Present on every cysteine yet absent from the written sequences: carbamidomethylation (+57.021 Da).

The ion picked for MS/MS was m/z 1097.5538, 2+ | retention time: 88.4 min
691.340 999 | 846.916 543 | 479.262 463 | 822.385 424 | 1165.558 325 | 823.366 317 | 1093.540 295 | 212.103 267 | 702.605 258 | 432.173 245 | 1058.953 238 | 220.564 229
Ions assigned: 479.262 y4, 691.340 y6 +PD, 822.385 y7 +M, 1093.540 y10 +TAV, 846.916 y15(2+), 212.103 int. PN
Putative IDs:
* IGYPAPNFK[Acetyl]ATAVMPDGQFK, 0.90
PTMs: acetylation on K9 | Explained intensity: 65% | Bonds covered: 5 of 19 | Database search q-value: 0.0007 | Taxon: Mus musculus

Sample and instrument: The analysed material came from Mus musculus. Recorded for this sample: strain: 3T3-L1; material: differentiating adipocyte cells; extract: acetyl-lysine peptide immunoaffinity enrichment. The protease used was trypsin. The instrument in this experiment was Q Exactive HF.